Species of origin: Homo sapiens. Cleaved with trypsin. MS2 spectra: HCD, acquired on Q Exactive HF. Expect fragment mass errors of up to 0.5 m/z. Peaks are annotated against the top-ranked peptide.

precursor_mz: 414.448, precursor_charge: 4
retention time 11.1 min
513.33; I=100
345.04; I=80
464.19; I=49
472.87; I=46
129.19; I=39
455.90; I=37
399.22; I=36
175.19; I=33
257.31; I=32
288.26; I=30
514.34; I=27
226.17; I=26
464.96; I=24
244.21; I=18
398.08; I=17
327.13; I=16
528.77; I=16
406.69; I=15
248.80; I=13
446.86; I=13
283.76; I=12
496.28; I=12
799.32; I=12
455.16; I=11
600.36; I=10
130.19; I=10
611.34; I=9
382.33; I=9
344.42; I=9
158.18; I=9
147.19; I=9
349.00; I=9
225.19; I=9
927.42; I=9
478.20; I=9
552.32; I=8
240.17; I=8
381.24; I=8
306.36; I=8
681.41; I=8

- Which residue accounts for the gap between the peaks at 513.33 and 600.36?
  The gap is 87.03, which matches serine (S), residue mass 87.03.

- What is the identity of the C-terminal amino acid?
  R = arginine.

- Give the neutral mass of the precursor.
  M = (m/z − 1.00728) × 4 = 1653.763 Da.

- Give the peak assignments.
  y1-NH3 (158.18) | y1 (175.19) | b2-H2O (240.17) | y4++ (257.31) | y2 (288.26) | b5++ (306.36) | y3-NH3 (399.22) | b7++ (406.69) | b8++ (464.19) | y4-NH3 (496.28) | y4 (513.33) | y4 M+1 (514.34) | y5 (600.36) | b5 (611.34) | b6-NH3 (681.41) | b8 (927.42)

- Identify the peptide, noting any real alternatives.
  KEESHSNDQSPQIR [99%]

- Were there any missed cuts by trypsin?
  The count is 1, after K1.